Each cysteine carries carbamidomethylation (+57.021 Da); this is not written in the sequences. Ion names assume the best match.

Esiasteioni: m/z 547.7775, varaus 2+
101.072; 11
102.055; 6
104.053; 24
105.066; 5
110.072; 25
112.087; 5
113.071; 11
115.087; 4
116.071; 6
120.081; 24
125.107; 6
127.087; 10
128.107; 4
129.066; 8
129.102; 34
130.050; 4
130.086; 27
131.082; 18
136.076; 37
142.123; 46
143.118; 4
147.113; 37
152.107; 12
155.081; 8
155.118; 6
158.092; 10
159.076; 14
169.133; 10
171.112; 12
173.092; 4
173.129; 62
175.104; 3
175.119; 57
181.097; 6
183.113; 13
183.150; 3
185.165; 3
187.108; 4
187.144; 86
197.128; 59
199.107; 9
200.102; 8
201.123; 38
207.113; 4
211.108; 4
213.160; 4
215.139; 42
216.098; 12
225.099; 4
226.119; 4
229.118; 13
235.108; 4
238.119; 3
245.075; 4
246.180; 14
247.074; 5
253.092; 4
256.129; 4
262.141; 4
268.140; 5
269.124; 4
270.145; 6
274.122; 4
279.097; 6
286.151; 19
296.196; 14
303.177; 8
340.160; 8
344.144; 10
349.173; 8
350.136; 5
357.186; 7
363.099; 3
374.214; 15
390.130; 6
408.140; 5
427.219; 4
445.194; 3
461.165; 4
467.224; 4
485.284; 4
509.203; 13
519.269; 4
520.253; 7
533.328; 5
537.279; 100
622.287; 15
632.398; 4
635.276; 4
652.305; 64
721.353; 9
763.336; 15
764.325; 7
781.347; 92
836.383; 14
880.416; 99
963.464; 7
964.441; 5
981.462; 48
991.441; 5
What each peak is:
mz,ion
175.119,y1 +R
303.177,y2 +Q
374.214,y3 +A
537.279,y4 +Y
652.305,y5 +D
781.347,y6 +E
880.416,y7 +V
981.462,y8 +T
215.139,b2 +IT
158.092,y1-17
286.151,y2-17
357.186,y3-17
519.269,y4-18
520.253,y4-17
635.276,y5-17
763.336,y6-18
764.325,y6-17
964.441,y8-17
197.128,b2-18
296.196,b3-18
187.144,a2
173.129,TV-28 internal
183.113,TV-18 internal
200.102,AQ internal
201.123,TV internal
207.113,YA-28 internal
211.108,VE-18 internal
229.118,VE internal
235.108,YA internal
245.075,ED internal
279.097,DY internal
344.144,VED internal
350.136,DYA internal
390.130,EDY-18 internal
408.140,EDY internal
445.194,TVED internal
101.072,imm Q
102.055,imm E
112.087,imm R-17
136.076,imm Y
First choice: ITVEDYAQR
Confidence: near certain
Competing matches: none found
Modifications: none
Formula: C47H75N13O17
Calculated mass: 1093.5404 Da
Precursor error: +0.1 ppm
Matched intensity: 64%
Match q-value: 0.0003
Measured neutral mass: 1093.540 Da

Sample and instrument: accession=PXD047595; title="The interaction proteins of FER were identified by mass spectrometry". Sample organism: Arabidopsis thaliana. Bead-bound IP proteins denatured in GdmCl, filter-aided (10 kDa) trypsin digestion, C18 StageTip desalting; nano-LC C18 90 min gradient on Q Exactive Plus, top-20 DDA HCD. Sample conditions: genotype: FER-GFP transgenic; treatment: FER-GFP pull-down. Enzyme: trypsin. Fragmentation: HCD; instrument: Q Exactive Plus.